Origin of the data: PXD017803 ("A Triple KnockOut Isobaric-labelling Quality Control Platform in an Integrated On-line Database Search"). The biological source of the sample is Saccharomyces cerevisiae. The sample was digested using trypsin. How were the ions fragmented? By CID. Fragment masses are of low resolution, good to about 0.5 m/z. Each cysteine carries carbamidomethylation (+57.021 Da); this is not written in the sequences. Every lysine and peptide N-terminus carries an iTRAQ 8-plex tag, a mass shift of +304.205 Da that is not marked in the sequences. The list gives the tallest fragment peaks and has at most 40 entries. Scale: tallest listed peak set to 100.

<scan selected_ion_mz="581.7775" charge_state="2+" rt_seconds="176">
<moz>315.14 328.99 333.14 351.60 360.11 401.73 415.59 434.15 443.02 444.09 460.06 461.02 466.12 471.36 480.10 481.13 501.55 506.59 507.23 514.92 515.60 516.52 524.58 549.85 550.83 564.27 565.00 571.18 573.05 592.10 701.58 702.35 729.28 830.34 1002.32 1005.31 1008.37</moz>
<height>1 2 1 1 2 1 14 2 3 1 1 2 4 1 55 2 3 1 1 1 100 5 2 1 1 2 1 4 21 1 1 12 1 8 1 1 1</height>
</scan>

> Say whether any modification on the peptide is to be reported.
Nope.

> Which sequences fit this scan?
- EHMQEAN, probability 99%

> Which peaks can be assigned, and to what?
515.60  b6++
480.10  b5++
415.59  b4++
702.35  b3
830.34  b4
571.18  b2
443.02  y4-H2O
461.02  y4

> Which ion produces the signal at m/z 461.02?
m/z 461.02 represents y4, namely the last 4 residues (QEAN), charge 1+.

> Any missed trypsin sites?
Count: 0.

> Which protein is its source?
Eukaryotic translation initiation factor 3 subunit I (TIF34, P40217), residues 341 to 347.